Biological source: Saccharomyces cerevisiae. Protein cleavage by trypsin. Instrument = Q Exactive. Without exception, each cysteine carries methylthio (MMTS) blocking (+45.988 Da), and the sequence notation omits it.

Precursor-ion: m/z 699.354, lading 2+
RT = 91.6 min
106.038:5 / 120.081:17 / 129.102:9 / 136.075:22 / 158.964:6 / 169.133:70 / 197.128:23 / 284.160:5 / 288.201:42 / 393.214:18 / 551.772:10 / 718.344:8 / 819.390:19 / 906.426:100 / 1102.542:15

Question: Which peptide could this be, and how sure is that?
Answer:
* (-17.03)-QALPVSTNNSDLR [very high]

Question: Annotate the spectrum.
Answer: 169.133: PV-CO internal; 197.128: PV internal; 284.160: PVS internal; 288.201: y2; 393.214: b4; 551.772: y10++; 718.344: y6; 819.390: y7; 906.426: y8; 1102.542: y10

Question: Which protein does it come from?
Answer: tRNA (34-2'-O)-methyltransferase regulator RTT10 (RTT10, Q08924), residues 753 to 765.

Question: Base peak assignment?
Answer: The peak at m/z 906.426 comes from y8, that is, the last 8 residues (STNNSDLR), charge 1+.